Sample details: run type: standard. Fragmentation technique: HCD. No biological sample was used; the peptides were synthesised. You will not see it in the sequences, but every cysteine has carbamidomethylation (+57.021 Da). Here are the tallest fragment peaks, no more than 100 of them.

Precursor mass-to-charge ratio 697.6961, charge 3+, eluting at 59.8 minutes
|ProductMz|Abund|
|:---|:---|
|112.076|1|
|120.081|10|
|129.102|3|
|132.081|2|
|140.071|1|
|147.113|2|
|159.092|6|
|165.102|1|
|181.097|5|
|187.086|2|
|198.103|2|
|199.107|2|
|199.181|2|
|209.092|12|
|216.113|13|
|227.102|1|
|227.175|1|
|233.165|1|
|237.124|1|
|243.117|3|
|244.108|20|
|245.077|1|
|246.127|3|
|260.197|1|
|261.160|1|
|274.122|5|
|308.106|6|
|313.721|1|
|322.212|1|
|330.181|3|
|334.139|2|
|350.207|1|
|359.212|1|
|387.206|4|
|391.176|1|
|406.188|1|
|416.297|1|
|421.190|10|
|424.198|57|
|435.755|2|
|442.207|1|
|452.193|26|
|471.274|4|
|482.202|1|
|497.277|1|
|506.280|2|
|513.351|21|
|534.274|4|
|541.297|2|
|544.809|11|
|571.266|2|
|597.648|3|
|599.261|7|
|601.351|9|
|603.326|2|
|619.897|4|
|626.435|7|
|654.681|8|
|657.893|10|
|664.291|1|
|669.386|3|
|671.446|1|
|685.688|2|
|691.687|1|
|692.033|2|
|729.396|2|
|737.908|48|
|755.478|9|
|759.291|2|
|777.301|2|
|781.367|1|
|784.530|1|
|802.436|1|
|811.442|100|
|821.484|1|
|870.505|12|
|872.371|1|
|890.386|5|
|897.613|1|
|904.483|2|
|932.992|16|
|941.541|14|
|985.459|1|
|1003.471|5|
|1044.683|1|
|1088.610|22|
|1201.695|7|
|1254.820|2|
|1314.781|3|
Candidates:
* EPGWFCLIFADELPRLK (99%)
Modified residues: only the fixed ones
Explained intensity: 80%
Bonds covered: 16 of 16
Observed mass: 2090.066 Da
Order not shown by the fragments: none
Matched peaks:
ion	m/z
y13(2+)	811.44
y12(2+)	737.91
b4-H2O	452.19
y9	1088.61
y4	513.35
internal-GW	244.11
y15(2+)	932.99
y8	941.54
internal-GW-CO	216.11
y7	870.51
b2-H2O	209.09
y9(2+)	544.81
internal-FCL	421.19
y11(2+)	657.89
imm. F	120.08
y6	755.48
y10(2+)	601.35
y16(3+)	654.68
b5-H2O	599.26
y10	1201.70
y5	626.44
internal-FC	308.11
imm. W	159.09
internal-CL	274.12
b8	1003.47
b7	890.39
internal-FCLI	534.27
internal-CLI	387.21
y8(2+)	471.27
y1-H2O	129.10
internal-CL-CO	246.13
y11	1314.78
y1	147.11
y14(2+)	904.48
a2	199.11
y7(2+)	435.76
internal-LI-CO	199.18
y12-NH3(2+)	729.40
y14(3+)	603.33
internal-FAD	334.14
b6-H2O	759.29
b6	777.30
y2	260.20
y13-H2O(2+)	802.44
y5(2+)	313.72
internal-IF-CO	233.17
internal-GWF	391.18
b8-H2O	985.46
internal-IF	261.16
b7-H2O	872.37
internal-DE	245.08
parent-H2O(3+)	691.69
internal-LI	227.18
y3	416.30
b2	227.10